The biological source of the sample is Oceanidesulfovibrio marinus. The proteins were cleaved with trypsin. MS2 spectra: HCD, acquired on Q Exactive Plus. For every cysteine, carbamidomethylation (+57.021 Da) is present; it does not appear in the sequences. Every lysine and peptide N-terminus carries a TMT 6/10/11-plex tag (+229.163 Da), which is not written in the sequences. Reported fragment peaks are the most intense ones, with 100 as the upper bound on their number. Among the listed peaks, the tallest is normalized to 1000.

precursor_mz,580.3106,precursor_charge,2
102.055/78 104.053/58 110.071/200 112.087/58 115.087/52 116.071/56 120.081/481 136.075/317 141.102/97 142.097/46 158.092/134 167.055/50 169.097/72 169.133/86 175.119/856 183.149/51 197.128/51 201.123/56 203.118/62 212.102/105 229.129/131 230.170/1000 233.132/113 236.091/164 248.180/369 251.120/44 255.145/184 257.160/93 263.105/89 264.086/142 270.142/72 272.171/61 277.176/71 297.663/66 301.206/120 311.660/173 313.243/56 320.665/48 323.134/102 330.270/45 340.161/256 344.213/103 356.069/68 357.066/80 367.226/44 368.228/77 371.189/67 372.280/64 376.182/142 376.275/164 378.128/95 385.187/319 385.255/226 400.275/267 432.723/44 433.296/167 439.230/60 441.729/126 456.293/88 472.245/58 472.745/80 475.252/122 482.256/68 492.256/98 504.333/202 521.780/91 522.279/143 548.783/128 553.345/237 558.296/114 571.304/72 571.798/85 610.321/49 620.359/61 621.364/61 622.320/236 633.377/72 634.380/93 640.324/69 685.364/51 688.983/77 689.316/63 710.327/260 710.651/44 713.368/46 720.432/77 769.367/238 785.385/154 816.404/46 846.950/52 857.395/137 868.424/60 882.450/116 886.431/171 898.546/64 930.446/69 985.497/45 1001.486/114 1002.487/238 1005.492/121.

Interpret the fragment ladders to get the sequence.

The precursor's neutral mass is 1158.607 Da, given m/z 580.3106 and charge 2+.

Start at 19.018 (water plus a proton) and follow the y series from the C-terminus:
y1 175.119: +156.101 = R
y 685.364: +510.245 = a gap, not read here
y 816.404: +131.040 = M
Gap between the last y ion and the whole peptide (MH+): 343.21 = N with the terminal +229.16

b series, read from the N-terminus, starting from a proton (1.007):
b1 344.213: +343.206 = N with the terminal +229.16
b2 475.252: +131.039 = M
b3 622.320: +147.068 = F
b4 785.385: +163.065 = Y
b5 886.431: +101.046 = T
b6 985.497: +99.066 = V
Gap from the last b ion to MH+ - H2O: 156.11 = R

The matching peptide is NMFYTVR; 1158.606 Da is its calculated mass.

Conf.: high, 99%
Ion assignments:
175.119 y1
685.364 y5
816.404 y6
344.213 b1
475.252 b2
622.320 b3
785.385 b4
886.431 b5
985.497 b6
158.092 y1-NH3
257.160 y2-NH3
868.424 b5-H2O
571.304 parent-H2O++
571.798 parent-NH3++
104.053 immonium M
112.087 immonium R-NH3
120.081 immonium F
136.075 immonium Y
230.170 whole tag